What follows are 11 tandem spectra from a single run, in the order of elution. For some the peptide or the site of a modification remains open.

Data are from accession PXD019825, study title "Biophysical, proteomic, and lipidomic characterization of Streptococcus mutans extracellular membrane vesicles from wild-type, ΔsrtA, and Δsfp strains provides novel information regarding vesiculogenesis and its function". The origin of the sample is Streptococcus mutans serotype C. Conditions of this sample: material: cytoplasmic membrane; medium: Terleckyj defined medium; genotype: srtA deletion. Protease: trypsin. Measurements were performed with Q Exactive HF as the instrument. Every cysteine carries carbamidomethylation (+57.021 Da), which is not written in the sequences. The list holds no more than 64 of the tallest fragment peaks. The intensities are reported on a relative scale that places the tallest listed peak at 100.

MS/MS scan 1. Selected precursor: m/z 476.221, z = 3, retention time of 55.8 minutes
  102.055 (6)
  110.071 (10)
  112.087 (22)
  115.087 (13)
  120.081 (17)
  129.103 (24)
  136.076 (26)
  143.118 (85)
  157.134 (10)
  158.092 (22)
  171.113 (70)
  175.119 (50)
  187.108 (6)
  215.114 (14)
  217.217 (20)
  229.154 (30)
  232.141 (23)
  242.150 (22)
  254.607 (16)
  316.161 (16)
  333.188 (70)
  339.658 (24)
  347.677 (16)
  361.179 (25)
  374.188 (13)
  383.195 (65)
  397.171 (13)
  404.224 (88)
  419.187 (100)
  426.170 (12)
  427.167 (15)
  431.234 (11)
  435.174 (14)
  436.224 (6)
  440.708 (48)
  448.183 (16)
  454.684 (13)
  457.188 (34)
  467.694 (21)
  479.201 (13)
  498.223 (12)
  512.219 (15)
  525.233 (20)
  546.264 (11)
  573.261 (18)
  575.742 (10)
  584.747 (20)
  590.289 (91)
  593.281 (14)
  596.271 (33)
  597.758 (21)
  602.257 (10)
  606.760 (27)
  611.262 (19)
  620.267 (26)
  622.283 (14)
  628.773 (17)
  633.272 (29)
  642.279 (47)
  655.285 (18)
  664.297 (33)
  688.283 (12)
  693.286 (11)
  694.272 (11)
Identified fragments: y6 (590.289); y4 (404.224); a2 (143.118); b2 (171.113); y3 (333.188); y1 (175.119); y13^2+ (664.297); y12-NH3^2+ (620.267); y2 (232.141); b3 (242.150); y1-NH3 (158.092); imm. R-NH3 (112.087); y11-NH3^2+ (584.747); y13-H2O^2+ (655.285); y6-NH3 (573.261); y12^2+ (628.773); y3-NH3 (316.161); y2-NH3 (215.114); y7-NH3 (688.283)
Top hit: VAALDLTDDAATGR with a calcium ion in place of two protons (+37.947 Da) (unlocalised) [fairly confident]
Source protein: Chaperonin GroEL (groEL, Q8CWW6)

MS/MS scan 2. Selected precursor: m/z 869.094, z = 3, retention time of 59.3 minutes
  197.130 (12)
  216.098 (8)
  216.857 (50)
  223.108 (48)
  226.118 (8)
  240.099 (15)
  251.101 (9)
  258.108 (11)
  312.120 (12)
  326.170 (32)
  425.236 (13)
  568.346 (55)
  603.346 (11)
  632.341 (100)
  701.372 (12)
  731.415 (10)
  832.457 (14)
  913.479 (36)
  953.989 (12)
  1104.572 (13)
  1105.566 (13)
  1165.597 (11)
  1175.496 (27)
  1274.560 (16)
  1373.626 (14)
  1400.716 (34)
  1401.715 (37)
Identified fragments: y5 (632.341); y5-CH4SO (568.346); a2 (223.108); b11 (1175.496); b12 (1274.560); b13 (1373.626); y7 (832.457); y10 iso1 (1105.566); y10 (1104.572); y6 (731.415); b2 (251.101)
Top hit: SYN(+0.98)DIAGHSTQVVQGNTTVPM(+15.99)LQK [tentative]; else SYNDIAGHSTQ(+0.98)VVQGNTTVPM(+15.99)LQK [doubtful]
Source protein: Amino acid ABC transporter substrate-binding protein (IGS65_008915, A0AAX1K2E1)

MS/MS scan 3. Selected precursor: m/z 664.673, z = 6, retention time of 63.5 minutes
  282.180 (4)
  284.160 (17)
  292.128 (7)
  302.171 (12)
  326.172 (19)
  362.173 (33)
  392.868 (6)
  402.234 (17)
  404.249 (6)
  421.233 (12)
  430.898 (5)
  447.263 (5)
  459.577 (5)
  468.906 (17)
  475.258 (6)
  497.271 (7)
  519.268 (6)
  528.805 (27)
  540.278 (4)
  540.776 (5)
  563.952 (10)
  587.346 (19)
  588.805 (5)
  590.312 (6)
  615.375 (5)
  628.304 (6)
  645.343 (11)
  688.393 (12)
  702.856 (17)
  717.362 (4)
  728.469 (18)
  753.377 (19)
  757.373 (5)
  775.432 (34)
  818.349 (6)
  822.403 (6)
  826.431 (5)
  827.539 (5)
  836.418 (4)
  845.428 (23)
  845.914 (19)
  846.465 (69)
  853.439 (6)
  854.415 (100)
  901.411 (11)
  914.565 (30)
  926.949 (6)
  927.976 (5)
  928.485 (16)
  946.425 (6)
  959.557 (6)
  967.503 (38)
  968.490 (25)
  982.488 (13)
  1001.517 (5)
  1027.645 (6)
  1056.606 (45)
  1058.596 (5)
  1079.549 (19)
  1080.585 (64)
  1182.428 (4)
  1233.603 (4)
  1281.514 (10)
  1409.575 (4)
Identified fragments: b7 (854.415); y9 (846.465); y11 (1056.606); y8 (775.432); y11^2+ (528.805); y27^3+ (968.490); b15^2+ (845.428); b9 (1079.549); int VEP (326.172); y6 (587.346); b12^2+ (702.856); y4 (402.234); b12^3+ (468.906); y18^2+ iso1 (928.485); b17-NH3^2+ (982.488); y7 (688.393); b11^2+ (645.343); b15^3+ (563.952); int YQ (292.128); y10 (959.557); b10^3+ (392.868); b16^2+ (926.949); y23^3+ (822.403); y19^2+ (1001.517); y18^2+ (927.976); b9^2+ iso1 (540.776); b10^2+ (588.805); b9^2+ (540.278); b15-H2O^2+ (836.418); int PIA (282.180)
Top hit: PENERVEPKPIDIGDYQFGFHDDVKPIASTGKGPTK as its M+1 isotope [fairly confident]; else PENERVEPKPIDIGDYQ(+0.98)FGFHDDVKPIASTGKGPTK [doubtful]
Intensity explained: 58% | Source protein: Fe-S cluster assembly protein SufB (sufB, A0AAX1K1K6)

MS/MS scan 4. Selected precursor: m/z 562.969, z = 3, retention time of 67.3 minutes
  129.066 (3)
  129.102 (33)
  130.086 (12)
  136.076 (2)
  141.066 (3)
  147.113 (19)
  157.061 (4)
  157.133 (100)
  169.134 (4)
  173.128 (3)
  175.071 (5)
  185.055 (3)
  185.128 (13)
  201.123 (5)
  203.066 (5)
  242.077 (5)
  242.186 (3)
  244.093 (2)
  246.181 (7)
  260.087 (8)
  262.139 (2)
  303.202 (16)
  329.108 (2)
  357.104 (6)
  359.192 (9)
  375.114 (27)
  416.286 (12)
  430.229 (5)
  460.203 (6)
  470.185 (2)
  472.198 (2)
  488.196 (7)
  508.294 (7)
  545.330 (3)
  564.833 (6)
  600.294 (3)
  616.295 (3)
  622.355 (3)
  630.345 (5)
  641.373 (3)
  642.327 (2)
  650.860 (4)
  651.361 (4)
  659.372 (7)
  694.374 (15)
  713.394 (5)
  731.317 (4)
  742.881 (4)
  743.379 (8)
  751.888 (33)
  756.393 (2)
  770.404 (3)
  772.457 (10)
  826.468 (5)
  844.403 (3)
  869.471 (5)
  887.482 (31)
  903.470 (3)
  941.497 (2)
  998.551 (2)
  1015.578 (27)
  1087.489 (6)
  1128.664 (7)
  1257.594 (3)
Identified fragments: a2 (157.133); y14^2+ (751.888); y1-H2O (129.102); y8 (887.482); int N(+0.98)SGD (375.114); y9 (1015.578); y1 (147.113); y3 (303.202); y13^2+ (694.374); b2 (185.128); y4 (416.286); y1-NH3 (130.086); y7 (772.457); int N(+0.98)SG (260.087); y14-NH3^2+ (743.379); y6 (659.372); y10 (1128.664); y9^2+ (508.294); y2 (246.181); y10^2+ (564.833); int N(+0.98)S (203.066); int N(+0.98)SG-H2O (242.077); int N(+0.98)S-CO (175.071); y8-H2O (869.471); y12^2+ iso1 (651.361); y14-H2O^2+ (742.881); y12^2+ (650.860); y5 (545.330); int IK (242.186); int N(+0.98)S-H2O (185.055); y9-NH3 (998.551); int NE (244.093)
Top hit: AIN(+0.98)SGDIKDLNELGVK [confident]
Intensity explained: 79% | Source protein: Peptide ABC transporter substrate-binding protein (IGS65_006550, A0AAX1K1D8)

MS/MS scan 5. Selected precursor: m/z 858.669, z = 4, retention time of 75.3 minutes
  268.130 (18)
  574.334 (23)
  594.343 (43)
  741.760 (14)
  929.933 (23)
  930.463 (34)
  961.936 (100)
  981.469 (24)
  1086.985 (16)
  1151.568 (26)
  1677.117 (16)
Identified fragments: y17^2+ (961.936); y10 (1151.568); y8 (981.469); y5 (574.334)
Top hit: VAAPSTPVSITGLNEAPM(+15.99)AGDHFAVYEDEKAAR as its M+1 isotope [tentative]; else VAAPSTPVSITGLN(+0.98)EAPM(+15.99)AGDHFAVYEDEKAAR [doubtful]

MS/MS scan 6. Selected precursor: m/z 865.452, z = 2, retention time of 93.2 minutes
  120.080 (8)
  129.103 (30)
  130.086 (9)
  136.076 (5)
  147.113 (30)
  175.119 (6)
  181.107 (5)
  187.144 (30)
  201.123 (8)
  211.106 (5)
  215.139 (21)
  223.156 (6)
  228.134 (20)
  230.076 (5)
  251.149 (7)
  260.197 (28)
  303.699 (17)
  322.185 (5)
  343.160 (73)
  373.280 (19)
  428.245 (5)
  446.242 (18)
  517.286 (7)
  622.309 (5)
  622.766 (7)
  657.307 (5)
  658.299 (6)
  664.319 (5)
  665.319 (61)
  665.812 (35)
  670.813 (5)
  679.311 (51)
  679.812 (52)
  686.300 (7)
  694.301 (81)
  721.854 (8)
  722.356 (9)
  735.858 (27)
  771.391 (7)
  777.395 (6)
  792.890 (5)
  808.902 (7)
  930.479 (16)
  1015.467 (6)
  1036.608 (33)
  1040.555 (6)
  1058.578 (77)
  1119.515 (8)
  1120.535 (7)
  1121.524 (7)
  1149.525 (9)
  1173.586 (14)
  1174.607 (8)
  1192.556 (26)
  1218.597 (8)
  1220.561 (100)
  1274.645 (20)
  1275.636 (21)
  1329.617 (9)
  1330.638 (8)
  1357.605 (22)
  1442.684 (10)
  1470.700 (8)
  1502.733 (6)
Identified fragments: b11 (1220.561); b6 (694.301); b3 (343.160); b12^2+ iso1 (679.812); b12^2+ (679.311); y9 (1036.608); y1 (147.113); y1-H2O (129.103); int LT-CO (187.144); y2 (260.197); b13^2+ (735.858); a11 (1192.556); b12 (1357.605); int LT (215.139); y11 (1274.645); b2 (228.134); y3 (373.280); y10 (1173.586); a12 (1329.617); y1-NH3 (130.086); b10 (1149.525); b13 (1470.700); y14^2+ (808.902); int HL (251.149); a10 (1121.524); int HL-CO (223.156); int LAH (322.185); int ND (230.076); int PNMLAH (664.319); b2-NH3 (211.106)
Top hit: INDLTDPNMLAHLLK, carrying a sodium ion in place of a proton (+21.982 Da) at an undetermined site [fairly confident]
Source protein: Glyceraldehyde-3-phosphate dehydrogenase (gapC, Q8DVV3)

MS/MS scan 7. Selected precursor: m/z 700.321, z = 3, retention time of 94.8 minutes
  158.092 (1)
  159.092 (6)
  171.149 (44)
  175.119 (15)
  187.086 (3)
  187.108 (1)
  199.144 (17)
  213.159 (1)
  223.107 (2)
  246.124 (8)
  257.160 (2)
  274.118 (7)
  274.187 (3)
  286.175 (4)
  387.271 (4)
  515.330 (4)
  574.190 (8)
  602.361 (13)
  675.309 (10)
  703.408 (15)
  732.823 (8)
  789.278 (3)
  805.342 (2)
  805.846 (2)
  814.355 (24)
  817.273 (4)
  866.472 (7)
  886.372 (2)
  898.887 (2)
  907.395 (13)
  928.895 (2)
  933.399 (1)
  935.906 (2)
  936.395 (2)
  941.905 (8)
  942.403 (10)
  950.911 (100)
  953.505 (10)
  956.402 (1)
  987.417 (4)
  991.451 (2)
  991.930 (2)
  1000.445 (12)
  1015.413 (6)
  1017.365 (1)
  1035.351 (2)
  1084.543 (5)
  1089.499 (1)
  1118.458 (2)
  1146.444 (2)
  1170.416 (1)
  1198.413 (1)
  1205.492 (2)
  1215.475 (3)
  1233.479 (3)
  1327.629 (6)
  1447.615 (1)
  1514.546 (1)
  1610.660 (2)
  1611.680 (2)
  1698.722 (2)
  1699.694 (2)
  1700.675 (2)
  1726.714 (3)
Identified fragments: y15^2+ (950.911); a2 (171.149); y13^2+ (814.355); b2 (199.144); y1 (175.119); y6 (703.408); y14^2+ (907.395); y5 (602.361); y16^2+ (1000.445); y8 (953.505); y15-NH3^2+ (942.403); y12^2+ (732.823); int SW-CO (246.124); y15-H2O^2+ (941.905); int SWYD(+21.98) (574.190); y7 (866.472); int SW (274.118); y11 (1327.629); b8 (1015.413); imm. W (159.092); y9 (1084.543); y4 (515.330); b3 (286.175); a8 (987.417); y3 (387.271); b10 (1233.479); b10-H2O (1215.475); y2 (274.187); y13-NH3^2+ (805.846); a10 (1205.492); y13-H2O^2+ (805.342); y16-NH3^2+ (991.930); y14-NH3^2+ (898.887); y2-NH3 (257.160); b9 (1146.444); b7 (886.372); a9 (1118.458); y1-NH3 (158.092); y12-NH3 (1447.615); int VS (187.108); int LV (213.159)
Top hit: VVSWYDNEMSYTSQLVR with a sodium ion in place of a proton (+21.982 Da); the site is not settled [fairly confident]
Source protein: Glyceraldehyde-3-phosphate dehydrogenase (gapC, Q8DVV3)

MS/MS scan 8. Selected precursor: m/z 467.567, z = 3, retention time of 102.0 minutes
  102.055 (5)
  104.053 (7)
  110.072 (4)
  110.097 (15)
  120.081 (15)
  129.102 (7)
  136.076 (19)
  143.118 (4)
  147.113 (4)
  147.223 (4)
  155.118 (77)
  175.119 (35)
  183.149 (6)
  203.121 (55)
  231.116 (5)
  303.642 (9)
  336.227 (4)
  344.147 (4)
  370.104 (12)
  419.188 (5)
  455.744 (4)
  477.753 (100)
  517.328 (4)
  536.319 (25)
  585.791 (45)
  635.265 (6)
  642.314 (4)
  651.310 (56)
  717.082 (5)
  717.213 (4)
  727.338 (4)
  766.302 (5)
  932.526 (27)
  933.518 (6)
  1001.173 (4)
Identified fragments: y8^2+ (477.753); y11^2+ (651.310); a2 (203.121); y10^2+ (585.791); y1 (175.119); y4 (536.319); imm. F (120.081); imm. M (104.053); b2 (231.116); int PIAD(+21.98) (419.188); y6-NH3 (727.338)
Top hit: VMTDPIADFLTR + a sodium ion in place of a proton (+21.982 Da) (site open) [tentative]

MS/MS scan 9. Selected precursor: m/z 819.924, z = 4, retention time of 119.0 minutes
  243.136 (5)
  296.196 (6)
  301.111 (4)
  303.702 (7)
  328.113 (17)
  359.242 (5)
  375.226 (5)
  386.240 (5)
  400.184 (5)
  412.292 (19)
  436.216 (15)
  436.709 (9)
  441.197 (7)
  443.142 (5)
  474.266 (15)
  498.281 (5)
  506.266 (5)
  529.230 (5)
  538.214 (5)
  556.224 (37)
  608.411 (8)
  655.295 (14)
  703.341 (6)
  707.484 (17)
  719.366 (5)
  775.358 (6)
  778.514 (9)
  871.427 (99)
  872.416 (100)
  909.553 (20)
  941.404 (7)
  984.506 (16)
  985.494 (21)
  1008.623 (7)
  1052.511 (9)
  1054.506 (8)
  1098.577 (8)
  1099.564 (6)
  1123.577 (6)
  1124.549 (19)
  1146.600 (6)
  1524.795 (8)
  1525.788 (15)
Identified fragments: y8 (872.416); int PDDID (556.224); y9 (985.494); b9 (909.553); b4 (412.292); int DPD (328.113); b7 (707.484); b15 iso1 (1525.788); y4 (474.266); int PDDIDV (655.295); b8 (778.514); y8^2+ (436.709); b15 (1524.795); y10 (1098.577); b6 (608.411); b10 (1008.623); int PDDI (441.197); y7 (775.358); b22^2+ (1146.600); b6-NH3^2+ (296.196); y3 (359.242); int DPDD (443.142); int NAD (301.111)
Top hit: KLGIPVVAMVDTNADPDDIDVIIPAN(+0.98)DDAIR [tentative]; else KLGIPVVAMVDTN(+0.98)ADPDDIDVIIPANDDAIR [doubtful]; else KLGIPVVAMVDTNADPDDIDVIIPANDDAIR as its M+1 isotope [doubtful]

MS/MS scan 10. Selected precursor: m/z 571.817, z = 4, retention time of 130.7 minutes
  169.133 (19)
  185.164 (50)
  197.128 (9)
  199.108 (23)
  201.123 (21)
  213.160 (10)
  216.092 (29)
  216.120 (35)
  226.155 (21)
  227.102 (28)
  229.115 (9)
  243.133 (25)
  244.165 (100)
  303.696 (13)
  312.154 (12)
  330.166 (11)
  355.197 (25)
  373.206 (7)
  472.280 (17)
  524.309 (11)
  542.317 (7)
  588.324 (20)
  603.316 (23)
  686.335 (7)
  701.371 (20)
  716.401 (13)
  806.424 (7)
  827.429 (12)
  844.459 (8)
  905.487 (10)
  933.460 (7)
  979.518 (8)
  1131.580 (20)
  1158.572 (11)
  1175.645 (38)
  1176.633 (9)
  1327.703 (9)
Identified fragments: y2 (244.165); a2 (185.164); int PE (227.102); y3-H2O (355.197); int LE (243.133); int PE-CO (199.108); y5 (603.316); int SI (201.123); y2-H2O (226.155); b10 (1131.580); int VP-CO (169.133); y4 (472.280); y6 (716.401); y7-NH3 (827.429); int LES-H2O (312.154); int LES (330.166); b5-H2O (524.309); b8 (905.487); b2 (213.160); int VP (197.128); int VE (229.115); b12 (1327.703); y7 (844.459); b7 (806.424); b5 (542.317); y3 (373.206)
Top hit: VILESIEVPEPVIQLMVEPK and a sodium ion in place of a proton (+21.982 Da), position not fixed by the fragments [fairly confident]
Source protein: Elongation factor G (fusA, Q8DVV4)

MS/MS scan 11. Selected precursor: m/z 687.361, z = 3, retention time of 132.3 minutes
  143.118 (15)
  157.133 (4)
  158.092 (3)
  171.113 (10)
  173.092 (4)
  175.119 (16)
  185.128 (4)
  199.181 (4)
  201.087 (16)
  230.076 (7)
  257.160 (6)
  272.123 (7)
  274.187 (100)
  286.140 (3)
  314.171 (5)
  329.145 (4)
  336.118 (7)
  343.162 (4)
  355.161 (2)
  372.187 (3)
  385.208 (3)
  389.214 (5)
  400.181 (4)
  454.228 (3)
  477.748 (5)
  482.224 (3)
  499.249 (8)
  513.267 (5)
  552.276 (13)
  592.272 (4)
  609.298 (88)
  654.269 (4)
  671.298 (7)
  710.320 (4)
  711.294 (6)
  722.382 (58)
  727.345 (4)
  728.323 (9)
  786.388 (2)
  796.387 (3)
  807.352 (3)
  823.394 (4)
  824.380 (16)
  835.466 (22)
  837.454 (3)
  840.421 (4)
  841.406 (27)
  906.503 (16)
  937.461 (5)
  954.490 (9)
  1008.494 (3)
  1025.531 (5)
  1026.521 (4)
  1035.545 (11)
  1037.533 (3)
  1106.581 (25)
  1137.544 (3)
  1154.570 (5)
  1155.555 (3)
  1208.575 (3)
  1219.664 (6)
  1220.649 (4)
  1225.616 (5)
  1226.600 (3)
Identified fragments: y2 (274.187); y5 (609.298); y6 (722.382); b8 (841.406); y10 (1106.581); y7 (835.466); int AE (201.087); y8 (906.503); y1 (175.119); b8-NH3 (824.380); a2 (143.118); y4 (552.276); y9 (1035.545); b2 (171.113); b9 (954.490); b7 (728.323); b5 (499.249); int DN (230.076); int GYD (336.118); int AEA (272.123); b7-NH3 (711.294); y11 (1219.664); y2-NH3 (257.160); b10 (1025.531); b9-NH3 (937.461); int IAE (314.171); b11 (1154.570); b12 (1225.616); y3 (389.214); b4 (400.181); int VDN (329.145); int IA (185.128); int AE-CO (173.092); int IA-CO (157.133); b8-H2O (823.394); int N(+0.98)NI (343.162); y5-NH3 (592.272); b5-NH3 (482.224); b10-NH3 (1008.494); int IAEA (385.208); y3-NH3 (372.187); y1-NH3 (158.092); b12-NH3 (1208.575); b3 (286.140); b11-NH3 (1137.544)
Top hit: AVDNVN(+0.98)NIIAEALIGYDVR [tentative]; else AVDNVNN(+0.98)IIAEALIGYDVR [tentative]
Source protein: Enolase (eno, Q8DTS9)